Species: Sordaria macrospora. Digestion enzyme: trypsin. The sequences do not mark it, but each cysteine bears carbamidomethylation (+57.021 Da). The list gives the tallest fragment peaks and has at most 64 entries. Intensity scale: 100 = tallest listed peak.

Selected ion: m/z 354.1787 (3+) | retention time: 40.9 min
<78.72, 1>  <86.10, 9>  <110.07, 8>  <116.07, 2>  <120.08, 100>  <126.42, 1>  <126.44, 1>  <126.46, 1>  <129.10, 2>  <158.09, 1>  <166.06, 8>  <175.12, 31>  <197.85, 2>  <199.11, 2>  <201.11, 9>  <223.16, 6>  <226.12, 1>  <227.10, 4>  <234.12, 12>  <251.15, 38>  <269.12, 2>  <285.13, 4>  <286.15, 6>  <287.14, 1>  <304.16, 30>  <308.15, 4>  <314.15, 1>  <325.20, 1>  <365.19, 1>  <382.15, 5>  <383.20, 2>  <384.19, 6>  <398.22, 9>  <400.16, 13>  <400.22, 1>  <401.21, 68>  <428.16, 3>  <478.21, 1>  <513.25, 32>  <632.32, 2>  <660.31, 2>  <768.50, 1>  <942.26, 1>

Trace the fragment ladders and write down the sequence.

Precursor m/z 354.1787 at 3+ works out to 1059.514 Da neutral mass.

Starting from water plus a proton (19.018), the y series reads from the C-terminus:
y1 175.12: +156.10 = R
y2 304.16: +129.04 = E
y3 401.21: +97.05 = P
Delta mass, final y ion to intact peptide (MH+): 659.31 = residues not identified by this step

Series: b; read from: N-terminus; start: a proton (1.007):
b2 251.15: +250.14 = a gap that fits H + L/I (order open)
b3 398.22: +147.07 = F
b4 513.25: +115.03 = D
b5 660.31: +147.06 = F
Delta (MH+ - H2O - last b): 382.20 = residues not identified by this step

From these steps alone: [gap 250.14]FDFPER.

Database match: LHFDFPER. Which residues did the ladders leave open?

LH accounts for the 250.14 gap (calc. 250.143).
Its calculated mass is 1059.514 Da, and the precursor gives 1059.514.

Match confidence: very high
Matched peaks: 175.12 [y1], 304.16 [y2], 401.21 [y3], 201.11 [y3++], 251.15 [b2], 398.22 [b3], 513.25 [b4], 660.31 [b5], 158.09 [y1-NH3], 286.15 [y2-H2O], 287.14 [y2-NH3], 383.20 [y3-H2O], 384.19 [y3-NH3], 223.16 [a2], 632.32 [a5], 199.11 [int PE-CO], 227.10 [int PE], 285.13 [int HF], 400.16 [int HFD], 86.10 [imm(L/I)], 110.07 [imm(H)], 120.08 [imm(F)]